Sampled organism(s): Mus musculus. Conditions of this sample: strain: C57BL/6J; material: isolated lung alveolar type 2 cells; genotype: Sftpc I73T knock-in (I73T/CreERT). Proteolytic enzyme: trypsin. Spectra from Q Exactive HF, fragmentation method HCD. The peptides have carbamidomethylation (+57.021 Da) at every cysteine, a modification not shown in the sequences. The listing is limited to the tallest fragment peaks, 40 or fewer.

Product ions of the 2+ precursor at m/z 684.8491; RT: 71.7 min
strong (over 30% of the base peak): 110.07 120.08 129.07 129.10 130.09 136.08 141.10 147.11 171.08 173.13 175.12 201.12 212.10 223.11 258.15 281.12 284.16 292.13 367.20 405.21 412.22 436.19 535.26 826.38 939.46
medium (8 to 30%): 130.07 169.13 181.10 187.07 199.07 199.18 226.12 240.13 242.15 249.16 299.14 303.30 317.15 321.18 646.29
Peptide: GATSLIYQVCEK
Probability correct: 99%
PTMs: only the fixed ones
Elemental formula: C59H97N15O20S
Error: +5.9 ppm
Intensity explained: 59%
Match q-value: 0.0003
Species: Mus musculus
Measured neutral mass: 1367.684 Da
Order not shown by the fragments: G1-A2, T3-S4, Y7-Q8, C10-E11
Assignments:
b2 129.07
y1-H2O 129.10
y1-NH3 130.09
immonium Y 136.08
y1 147.11
int(SL-CO) 173.13
int(SL) 201.12
b3-H2O 212.10
y2-H2O 258.15
int(YQ) 292.13
b4-H2O 299.14
b4 317.15
int(IYQ) 405.21
b5-H2O 412.22
y3 436.19
y4 535.26
y5-NH3 646.29
y6 826.38
y7 939.46